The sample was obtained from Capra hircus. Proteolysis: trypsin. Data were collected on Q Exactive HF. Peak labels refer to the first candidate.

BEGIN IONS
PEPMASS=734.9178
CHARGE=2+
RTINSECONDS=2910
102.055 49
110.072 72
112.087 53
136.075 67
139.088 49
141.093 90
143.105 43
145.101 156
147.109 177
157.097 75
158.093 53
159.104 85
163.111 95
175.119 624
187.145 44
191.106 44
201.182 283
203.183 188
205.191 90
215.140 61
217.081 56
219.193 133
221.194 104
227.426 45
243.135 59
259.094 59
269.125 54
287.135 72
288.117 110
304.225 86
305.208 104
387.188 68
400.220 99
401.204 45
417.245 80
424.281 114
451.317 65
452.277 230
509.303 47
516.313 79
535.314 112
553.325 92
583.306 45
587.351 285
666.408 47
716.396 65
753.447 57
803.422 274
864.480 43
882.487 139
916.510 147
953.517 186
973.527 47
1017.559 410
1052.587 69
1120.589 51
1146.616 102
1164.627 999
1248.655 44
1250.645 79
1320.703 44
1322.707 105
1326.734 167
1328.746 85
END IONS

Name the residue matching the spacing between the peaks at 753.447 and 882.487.
For a gap of 129.040, the match is glutamate (E), with residue mass 129.043.

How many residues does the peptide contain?
10 residues long.

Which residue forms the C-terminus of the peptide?
That is arginine (R).

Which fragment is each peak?
175.12 = y1+, 417.25 = y3+, 516.31 = y4+, 587.35 = y5+, 716.40 = y6+, 803.42 = y7+, 916.51 = y8+, 1017.56 = y9+, 452.28 = b1+, 553.33 = b2+, 666.41 = b3+, 753.45 = b4+, 882.49 = b5+, 953.52 = b6+, 1052.59 = b7+, 158.09 = y1-NH3+, 287.14 = y2-NH3+, 400.22 = y3-NH3+, 535.31 = b2-H2O+, 864.48 = b5-H2O+, 424.28 = a1+, 187.15 = int(TI-CO), 215.14 = int(TI), 217.08 = int(SE), 243.14 = int(LE), 288.12 = int(SEA), 387.19 = int(SEAV), 401.20 = int(ISEA), 102.06 = imm. E, 112.09 = imm. R-NH3

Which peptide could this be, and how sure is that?
- (itraq8)-FTISEAVLER [99%]

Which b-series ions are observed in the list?
b1, b2, b3, b4, b5, b6 and b7.

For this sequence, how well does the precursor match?
From the calculated m/z, 734.9193, an error of -2.0 ppm follows.

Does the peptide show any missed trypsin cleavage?
The peptide contains none.

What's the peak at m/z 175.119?
For m/z 175.119, the assignment is y1+: the last residue (R), charge 1+.